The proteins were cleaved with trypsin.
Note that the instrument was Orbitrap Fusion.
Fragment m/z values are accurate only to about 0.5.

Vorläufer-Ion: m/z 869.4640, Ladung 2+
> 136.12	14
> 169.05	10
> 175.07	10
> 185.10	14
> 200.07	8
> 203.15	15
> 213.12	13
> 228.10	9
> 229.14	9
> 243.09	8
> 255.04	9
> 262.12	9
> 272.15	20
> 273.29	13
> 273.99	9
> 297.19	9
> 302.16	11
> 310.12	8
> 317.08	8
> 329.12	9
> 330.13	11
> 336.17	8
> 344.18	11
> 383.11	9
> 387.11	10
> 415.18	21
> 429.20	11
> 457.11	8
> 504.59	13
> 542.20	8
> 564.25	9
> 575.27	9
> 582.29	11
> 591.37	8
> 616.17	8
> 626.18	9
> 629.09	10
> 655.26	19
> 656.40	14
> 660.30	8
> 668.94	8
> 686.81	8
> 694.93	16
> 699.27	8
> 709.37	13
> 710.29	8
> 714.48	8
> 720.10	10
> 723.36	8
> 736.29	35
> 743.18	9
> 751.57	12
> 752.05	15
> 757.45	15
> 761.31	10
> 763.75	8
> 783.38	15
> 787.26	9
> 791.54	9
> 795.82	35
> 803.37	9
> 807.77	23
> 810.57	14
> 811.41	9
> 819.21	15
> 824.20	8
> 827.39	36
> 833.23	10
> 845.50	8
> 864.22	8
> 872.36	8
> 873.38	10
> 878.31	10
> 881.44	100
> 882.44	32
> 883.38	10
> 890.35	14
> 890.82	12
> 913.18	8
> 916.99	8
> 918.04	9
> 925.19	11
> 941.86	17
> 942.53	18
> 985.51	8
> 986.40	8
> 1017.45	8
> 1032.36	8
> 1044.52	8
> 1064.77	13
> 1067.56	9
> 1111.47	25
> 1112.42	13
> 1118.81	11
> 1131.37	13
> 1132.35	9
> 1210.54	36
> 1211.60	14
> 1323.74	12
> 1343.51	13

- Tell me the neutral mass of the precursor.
  Mass (neutral) 1736.913 Da, computed as (m/z − 1.00728) × 2.

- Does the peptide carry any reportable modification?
  Nope.

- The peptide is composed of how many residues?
  Its length is 16 residues.

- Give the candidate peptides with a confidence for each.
  IVMAIVDDPEGPLNVR
Reliability: 0.99
Not ruled out: none

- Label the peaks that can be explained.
  y1 175.07
y2 273.99
y6 655.26
y8 881.44
y10 1111.47
y11 1210.54
y12 1323.74
b2 213.12
b3 344.18
b4 415.18
a2 185.10
a4 387.11
a7 714.48
y8 isotope 882.44
y10 isotope 1112.42
y11 isotope 1211.60